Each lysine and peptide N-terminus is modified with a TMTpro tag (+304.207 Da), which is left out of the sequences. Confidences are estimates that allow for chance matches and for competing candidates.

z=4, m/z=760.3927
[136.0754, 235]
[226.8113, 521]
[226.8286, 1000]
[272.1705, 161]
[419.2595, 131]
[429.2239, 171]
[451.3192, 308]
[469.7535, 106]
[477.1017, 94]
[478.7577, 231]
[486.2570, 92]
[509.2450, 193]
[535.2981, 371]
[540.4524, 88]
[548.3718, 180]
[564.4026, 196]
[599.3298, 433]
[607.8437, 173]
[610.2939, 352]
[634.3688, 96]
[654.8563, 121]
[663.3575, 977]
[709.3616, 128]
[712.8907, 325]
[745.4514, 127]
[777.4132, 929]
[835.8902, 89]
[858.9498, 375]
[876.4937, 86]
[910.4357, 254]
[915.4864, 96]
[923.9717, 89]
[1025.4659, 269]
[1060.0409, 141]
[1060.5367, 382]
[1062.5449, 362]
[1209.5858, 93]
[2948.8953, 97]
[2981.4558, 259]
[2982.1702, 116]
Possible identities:
* DAQHTVLQQVEYLALDNSVTGYNR [high, 99%]
PTMs: only the fixed ones; Molecular formula: C126[13C]7H209N35[15N]2O44; Monoisotopic mass: 3037.5430 Da; Intensity explained: 53%; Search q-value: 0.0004; Observed mass: 3037.542 Da
Annotated peaks:
[136.0754, 235] <immonium Y>
[226.8113, 521] <?>
[226.8286, 1000] <?>
[272.1705, 161] <?>
[419.2595, 131] <?>
[429.2239, 171] <b5++>
[451.3192, 308] <?>
[469.7535, 106] <b6-H2O++>
[477.1017, 94] <?>
[478.7577, 231] <b6++>
[486.2570, 92] <?>
[509.2450, 193] <y4>
[535.2981, 371] <b7++>
[540.4524, 88] <?>
[548.3718, 180] <?>
[564.4026, 196] <?>
[599.3298, 433] <b8++>
[607.8437, 173] <?>
[610.2939, 352] <y5>
[634.3688, 96] <?>
[654.8563, 121] <?>
[663.3575, 977] <b9++>
[709.3616, 128] <y6>
[712.8907, 325] <b10++>
[745.4514, 127] <?>
[777.4132, 929] <b11++>
[835.8902, 89] <?>
[858.9498, 375] <b12++>
[876.4937, 86] <?>
[910.4357, 254] <y8>
[915.4864, 96] <b13++>
[923.9717, 89] <?>
[1025.4659, 269] <y9>
[1060.0409, 141] <?>
[1060.5367, 382] <?>
[1062.5449, 362] <?>
[1209.5858, 93] <y11>
[2948.8953, 97] <?>
[2981.4558, 259] <?>
[2982.1702, 116] <?>

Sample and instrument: Protease: trypsin. MS instrument: Orbitrap Fusion Lumos.